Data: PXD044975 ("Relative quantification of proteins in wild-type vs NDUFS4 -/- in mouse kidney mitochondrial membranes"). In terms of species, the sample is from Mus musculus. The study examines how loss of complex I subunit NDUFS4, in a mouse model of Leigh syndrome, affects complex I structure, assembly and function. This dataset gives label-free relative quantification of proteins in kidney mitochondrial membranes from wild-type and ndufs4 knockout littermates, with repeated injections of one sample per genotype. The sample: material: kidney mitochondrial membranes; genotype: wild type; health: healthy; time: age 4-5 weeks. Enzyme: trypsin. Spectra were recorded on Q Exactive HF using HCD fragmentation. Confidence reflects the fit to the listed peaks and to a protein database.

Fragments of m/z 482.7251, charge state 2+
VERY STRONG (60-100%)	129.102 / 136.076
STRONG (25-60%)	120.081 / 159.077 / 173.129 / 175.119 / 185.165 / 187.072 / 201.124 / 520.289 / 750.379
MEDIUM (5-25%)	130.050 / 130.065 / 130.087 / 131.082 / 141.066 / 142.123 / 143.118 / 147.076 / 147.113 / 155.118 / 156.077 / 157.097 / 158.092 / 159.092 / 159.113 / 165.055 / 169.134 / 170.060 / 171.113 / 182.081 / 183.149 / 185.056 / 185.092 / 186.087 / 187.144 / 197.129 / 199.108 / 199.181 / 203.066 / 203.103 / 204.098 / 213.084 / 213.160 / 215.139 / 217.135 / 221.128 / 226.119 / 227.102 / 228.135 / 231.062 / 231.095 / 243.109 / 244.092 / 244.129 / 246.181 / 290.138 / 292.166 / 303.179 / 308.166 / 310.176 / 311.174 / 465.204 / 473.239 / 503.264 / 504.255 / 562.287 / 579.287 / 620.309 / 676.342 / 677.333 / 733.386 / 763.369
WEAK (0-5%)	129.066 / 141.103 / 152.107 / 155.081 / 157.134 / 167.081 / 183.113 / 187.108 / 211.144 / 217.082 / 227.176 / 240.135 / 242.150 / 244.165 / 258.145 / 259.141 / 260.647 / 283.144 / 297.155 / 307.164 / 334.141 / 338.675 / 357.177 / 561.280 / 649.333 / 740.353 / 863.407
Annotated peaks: 182.081 [y1 +Y]; 310.176 [y2 +K]; 473.239 [y3 +Y]; 620.309 [y4 +F]; 677.333 [y5 +G]; 159.077 [b2 +TG]; 292.166 [y2-18]; 141.066 [b2-18]; 131.082 [a2]; 120.081 [Imm-F]; 136.076 [Imm-Y]
Candidate: TGEGFYKY - 98%
Chemical formula: C46H61N9O14
Calculated monoisotopic mass: 963.4338 Da
Mass error: +1.9 ppm
Matched intensity: 21%
Backbone bonds with an ion: 6 of 7
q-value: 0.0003
Protein match: Hydroxyacyl-coenzyme A dehydrogenase, mitochondrial (Hadh, Q61425)
Cleavage: one end was not made by the enzyme
Residues the ladder does not order: T1-G2